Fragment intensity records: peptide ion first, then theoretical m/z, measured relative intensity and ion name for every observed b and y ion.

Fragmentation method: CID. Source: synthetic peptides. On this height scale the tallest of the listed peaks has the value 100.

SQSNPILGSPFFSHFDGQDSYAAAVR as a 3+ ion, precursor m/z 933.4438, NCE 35
1191.579 (100.0) y22(2+)
1029.969 (99.0) y19(2+)
1086.511 (37.0) y20(2+)
1292.117 (35.0) y24(2+)
1031.469 (32.0) b19(2+)
1001.458 (21.0) y18(2+)
1248.601 (17.0) y23(2+)
957.942 (15.0) y17(2+)
740.394 (11.0) b7
1143.053 (9.0) y21(2+)
835.882 (6.0) y15(2+)
884.447 (6.0) b9
1037.501 (6.0) y10
762.347 (5.0) y14(2+)
881.415 (5.0) b16(2+)
417.173 (4.0) b4
737.394 (4.0) y7
627.310 (3.0) b6
797.415 (3.0) b8
852.421 (3.0) y8
909.926 (3.0) b17(2+)
1152.528 (3.0) y11
1299.596 (3.0) y12
718.831 (2.0) y13(2+)
750.367 (2.0) b14(2+)
823.902 (2.0) b15(2+)
973.955 (2.0) b18(2+)
981.500 (2.0) b10
1156.516 (2.0) b21(2+)
1227.553 (2.0) b23(2+)
1275.637 (2.0) b12
1362.669 (2.0) b13
416.262 (1.0) y4
487.299 (1.0) y5
650.362 (1.0) y6
980.480 (1.0) y9
1074.985 (1.0) b20(2+)
1128.568 (1.0) b11

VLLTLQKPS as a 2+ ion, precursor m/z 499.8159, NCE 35
786.472 (100.0) y7
673.388 (67.0) y6
213.160 (53.0) b2
796.529 (46.0) b7
459.256 (43.0) y4
203.103 (32.0) y2
572.340 (32.0) y5
393.740 (30.0) y7(2+)
331.198 (28.0) y3
540.376 (27.0) b5
668.434 (25.0) b6
326.244 (24.0) b3
427.292 (20.0) b4
447.295 (11.0) b8(2+)
450.282 (4.0) y8(2+)
398.768 (3.0) b7(2+)
899.556 (3.0) y8

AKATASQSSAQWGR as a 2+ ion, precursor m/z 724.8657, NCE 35
1006.470 (100.0) y9
791.379 (69.4) y7
1178.555 (59.2) y11
1249.592 (59.2) y12
1077.507 (46.9) y10
919.438 (38.8) y8
418.220 (32.6) y3
704.347 (32.6) y6
617.315 (28.6) y5
546.278 (22.4) y4
658.352 (20.4) b7
689.347 (20.4) y13(2+)
1031.512 (20.4) b11
443.261 (16.3) b5
530.293 (12.2) b6
903.453 (12.2) b10
1217.591 (12.2) b12
372.224 (10.2) b4
232.140 (8.2) y2
329.680 (8.2) b7(2+)
745.384 (8.2) b8
832.416 (8.2) b9
271.176 (6.1) b3
1274.612 (6.1) b13
625.300 (4.1) y12(2+)
637.810 (4.1) b13(2+)

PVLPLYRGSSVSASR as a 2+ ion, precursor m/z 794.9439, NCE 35
750.374 (100.0) y8
640.341 (79.6) y12(2+)
1414.769 (40.7) b14
696.883 (37.0) y13(2+)
839.514 (27.8) b7
310.213 (18.5) b3
1169.668 (18.5) b11
606.321 (14.8) y6
519.289 (13.0) y5
693.353 (13.0) y7
1279.675 (13.0) y12
1327.737 (13.0) b13
420.220 (11.1) y4
746.418 (11.1) y14(2+)
520.349 (9.3) b5
1070.599 (9.3) b10
1256.700 (9.3) b12
407.265 (7.4) b4
492.287 (7.4) b9(2+)
683.413 (7.4) b6
983.567 (7.4) b9
535.273 (5.6) y10(2+)
535.803 (5.6) b10(2+)
628.854 (5.6) b12(2+)
664.372 (5.6) b13(2+)
707.888 (5.6) b14(2+)
262.151 (3.7) y2
333.188 (3.7) y3
453.741 (3.7) y9(2+)
591.815 (3.7) y11(2+)
896.535 (3.7) b8
906.475 (3.7) y9
1069.538 (3.7) y10
347.180 (1.9) y7(2+)
585.338 (1.9) b11(2+)
1182.623 (1.9) y11

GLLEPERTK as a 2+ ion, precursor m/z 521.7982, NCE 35
630.357 (100.0) y5
436.745 (29.0) y7(2+)
759.400 (26.0) y6
284.197 (16.0) b3
413.239 (11.0) b4
872.484 (8.0) y7
315.682 (7.0) y5(2+)
404.262 (6.0) y3
171.113 (3.0) b2
380.203 (3.0) y6(2+)
493.287 (3.0) y8(2+)
639.335 (3.0) b6
795.436 (3.0) b7
896.484 (2.0) b8
248.160 (1.0) y2
533.304 (1.0) y4

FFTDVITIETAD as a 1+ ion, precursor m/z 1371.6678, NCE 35
1238.630 (100.0) b11
937.503 (45.8) b8
1066.546 (39.6) b9
1167.593 (39.6) b10
723.371 (27.1) b6
824.419 (22.9) b7
610.287 (8.3) b5
511.219 (6.2) b4
762.388 (6.2) y7
649.304 (4.2) y6

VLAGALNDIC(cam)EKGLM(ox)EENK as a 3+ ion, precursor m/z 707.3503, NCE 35
954.445 (100.0) y17(2+)
918.927 (25.0) y16(2+)
854.898 (16.0) y14(2+)
798.356 (11.0) y13(2+)
890.416 (6.0) y15(2+)
213.160 (2.0) b2
284.197 (2.0) b3
412.255 (2.0) b5
525.340 (2.0) b6
627.279 (2.0) y10(2+)
683.821 (2.0) y11(2+)
741.334 (2.0) y12(2+)
1010.988 (2.0) y18(2+)

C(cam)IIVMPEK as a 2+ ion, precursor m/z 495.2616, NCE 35
716.401 (100.0) y6
486.274 (77.0) b4
603.317 (38.0) y5
274.122 (35.0) b2
843.410 (22.0) b7
387.206 (17.0) b3
373.208 (16.0) y3
504.249 (16.0) y4
617.315 (10.0) b5
358.704 (8.0) y6(2+)
147.113 (3.0) y1
276.155 (1.0) y2
415.246 (1.0) y7(2+)
829.485 (1.0) y7

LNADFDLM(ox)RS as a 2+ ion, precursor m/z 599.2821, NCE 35
970.430 (100.0) y8
784.366 (76.0) y6
899.393 (66.0) y7
637.297 (58.0) y5
546.761 (55.0) b9(2+)
228.134 (34.0) b2
522.270 (33.0) y4
409.186 (22.0) y3
542.740 (22.0) y9(2+)
414.198 (19.0) b4
299.171 (16.0) b3
676.294 (16.0) b6
561.267 (15.0) b5
262.151 (12.0) y2
1084.473 (8.0) y9
485.719 (7.0) y8(2+)
789.378 (7.0) b7
936.413 (7.0) b8
392.687 (2.0) y6(2+)
450.200 (2.0) y7(2+)

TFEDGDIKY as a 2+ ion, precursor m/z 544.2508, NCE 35
839.378 (100.0) y7
249.123 (33.0) b2
906.420 (30.0) b8
453.714 (26.0) b8(2+)
778.325 (26.0) b7
710.336 (25.0) y6
182.081 (22.0) y1
310.176 (18.0) y2
423.260 (16.0) y3
665.241 (15.0) b6
595.309 (11.0) y5
493.727 (10.0) y8(2+)
378.166 (8.0) b3
493.193 (6.0) b4
420.193 (2.0) y7(2+)
986.447 (2.0) y8
298.158 (1.0) y5(2+)